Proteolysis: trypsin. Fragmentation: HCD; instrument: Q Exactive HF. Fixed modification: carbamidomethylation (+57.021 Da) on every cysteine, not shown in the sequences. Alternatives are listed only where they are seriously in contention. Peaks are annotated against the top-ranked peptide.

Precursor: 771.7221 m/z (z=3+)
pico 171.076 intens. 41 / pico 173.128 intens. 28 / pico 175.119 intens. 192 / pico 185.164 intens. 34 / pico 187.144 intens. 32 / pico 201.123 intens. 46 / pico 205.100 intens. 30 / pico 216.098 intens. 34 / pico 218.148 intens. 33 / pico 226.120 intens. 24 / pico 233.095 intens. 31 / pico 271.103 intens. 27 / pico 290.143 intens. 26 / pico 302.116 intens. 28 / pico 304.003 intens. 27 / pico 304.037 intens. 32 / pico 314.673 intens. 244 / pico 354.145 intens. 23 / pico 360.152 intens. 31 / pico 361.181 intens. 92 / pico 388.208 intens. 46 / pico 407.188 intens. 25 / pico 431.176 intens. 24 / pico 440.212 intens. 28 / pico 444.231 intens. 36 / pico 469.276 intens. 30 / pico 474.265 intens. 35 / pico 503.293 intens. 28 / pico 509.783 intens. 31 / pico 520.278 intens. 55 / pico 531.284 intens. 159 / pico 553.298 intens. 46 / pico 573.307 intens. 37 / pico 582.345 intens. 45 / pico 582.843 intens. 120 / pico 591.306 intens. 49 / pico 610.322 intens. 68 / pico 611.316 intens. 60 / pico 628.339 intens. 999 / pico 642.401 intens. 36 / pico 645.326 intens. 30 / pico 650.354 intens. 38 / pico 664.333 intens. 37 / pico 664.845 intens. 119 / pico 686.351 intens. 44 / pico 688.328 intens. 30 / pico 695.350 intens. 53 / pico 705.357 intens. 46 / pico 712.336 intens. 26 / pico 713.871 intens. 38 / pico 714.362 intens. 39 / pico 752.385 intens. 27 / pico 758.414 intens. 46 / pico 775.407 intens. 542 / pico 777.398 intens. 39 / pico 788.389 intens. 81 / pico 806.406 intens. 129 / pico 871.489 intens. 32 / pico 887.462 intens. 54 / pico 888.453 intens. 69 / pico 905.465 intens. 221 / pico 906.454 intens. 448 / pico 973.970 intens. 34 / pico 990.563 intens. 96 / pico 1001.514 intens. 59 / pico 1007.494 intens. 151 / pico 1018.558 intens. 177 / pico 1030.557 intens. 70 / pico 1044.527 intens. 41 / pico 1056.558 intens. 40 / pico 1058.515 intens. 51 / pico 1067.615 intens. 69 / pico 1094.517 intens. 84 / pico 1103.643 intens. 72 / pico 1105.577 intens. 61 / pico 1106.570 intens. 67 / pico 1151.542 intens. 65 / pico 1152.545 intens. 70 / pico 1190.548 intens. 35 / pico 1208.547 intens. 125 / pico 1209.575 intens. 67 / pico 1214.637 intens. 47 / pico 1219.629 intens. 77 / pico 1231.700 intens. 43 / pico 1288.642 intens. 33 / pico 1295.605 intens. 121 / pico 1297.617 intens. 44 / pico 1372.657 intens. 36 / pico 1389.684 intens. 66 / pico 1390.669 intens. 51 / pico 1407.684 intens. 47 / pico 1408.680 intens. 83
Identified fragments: 628.339 is y6+ | 775.407 is y7+ | 906.454 is y8+ | 314.673 is y6++ | 905.465 is b8+ | 175.119 is y1+ | 1018.558 is b9+ | 531.284 is y5+ | 1007.494 is y9+ | 806.406 is b7+ | 1295.605 is y13+ | 990.563 is a9+ | 361.181 is y3+ | 1094.517 is y10+ | 1408.680 is y14+ | 788.389 is b7-H2O+ | 1219.629 is b12+ | 1152.545 is y11+ iso1 | 888.453 is b8-NH3+ | 610.322 is b12++ | 1389.684 is b14-H2O+ | 1151.542 is y11+ | 1105.577 is b10+ | 611.316 is y6-NH3+ | 1001.514 is b9-NH3+ | 520.278 is b4+ | 887.462 is b8-H2O+ | 695.350 is b14-H2O++ | 1390.669 is b14-NH3+ | 591.306 is b5+ | 1407.684 is b14+ | 201.123 is internal TV | 388.208 is y7++ | 553.298 is b10++ | 705.357 is b6+ | 573.307 is b5-H2O+ | 444.231 is b8-H2O++ | 474.265 is y4+ | 1190.548 is y12-H2O+ | 216.098 is internal NT | 1288.642 is b13-H2O+ | 509.783 is b9++ | 233.095 is internal TM | 688.328 is b6-NH3+ | 645.326 is b13-NH3++ | 205.100 is internal TM-CO | 173.128 is internal TV-CO | 290.143 is y2+ | 226.120 is b2-H2O+
Peptide: KDLYANTVLSGGSTMFPGIADR (near certain, 99%)
Modified residues: none
Calculated mass: 2312.1471 Da
Explained intensity: 73%
Bonds covered: 18 of 21
Neutral mass: 2312.144 Da